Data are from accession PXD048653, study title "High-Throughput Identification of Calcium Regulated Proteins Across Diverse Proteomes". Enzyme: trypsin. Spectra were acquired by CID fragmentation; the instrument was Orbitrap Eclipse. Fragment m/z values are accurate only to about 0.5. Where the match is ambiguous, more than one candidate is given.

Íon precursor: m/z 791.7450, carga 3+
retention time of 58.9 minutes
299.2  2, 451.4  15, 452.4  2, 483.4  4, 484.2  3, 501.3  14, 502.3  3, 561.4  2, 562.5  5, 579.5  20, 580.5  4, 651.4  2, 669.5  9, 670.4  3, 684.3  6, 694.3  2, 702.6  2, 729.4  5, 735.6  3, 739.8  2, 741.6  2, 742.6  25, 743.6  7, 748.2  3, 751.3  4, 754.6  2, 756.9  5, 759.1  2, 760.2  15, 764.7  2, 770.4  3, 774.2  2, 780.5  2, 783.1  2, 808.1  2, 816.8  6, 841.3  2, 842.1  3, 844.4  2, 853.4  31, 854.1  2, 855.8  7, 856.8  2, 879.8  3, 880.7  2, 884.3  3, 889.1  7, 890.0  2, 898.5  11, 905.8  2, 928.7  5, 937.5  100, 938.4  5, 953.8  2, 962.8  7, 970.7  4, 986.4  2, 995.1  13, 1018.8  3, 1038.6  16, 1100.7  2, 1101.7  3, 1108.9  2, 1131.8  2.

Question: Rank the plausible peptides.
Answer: LGQSDPAPLQHQMDIYQK[+304.2071] [0.99]

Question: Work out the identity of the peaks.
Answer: [(937.5, "y(13) 2+"), (853.4, "y(11) 2+"), (742.6, "y(3)"), (579.5, "y(2)"), (760.2, "b(14) 2+"), (451.4, "y(1)"), (501.3, "b(5)"), (669.5, "b(7)"), (743.6, "y(3) isotope"), (855.8, "y(4)"), (562.5, "y(2)-NH3"), (483.4, "b(5)-H2O"), (580.5, "y(2) isotope"), (970.7, "y(5)"), (502.3, "b(5) isotope"), (670.4, "b(7) isotope"), (1101.7, "y(6)"), (856.8, "y(4) isotope"), (702.6, "b(13) 2+"), (452.4, "y(1) isotope")]

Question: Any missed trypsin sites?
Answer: Missed sites: 0.

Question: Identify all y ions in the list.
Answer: y1, y2, y3, y4, y5, y6, y11 and y13.

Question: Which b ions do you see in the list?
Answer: b5, b7, b13 and b14.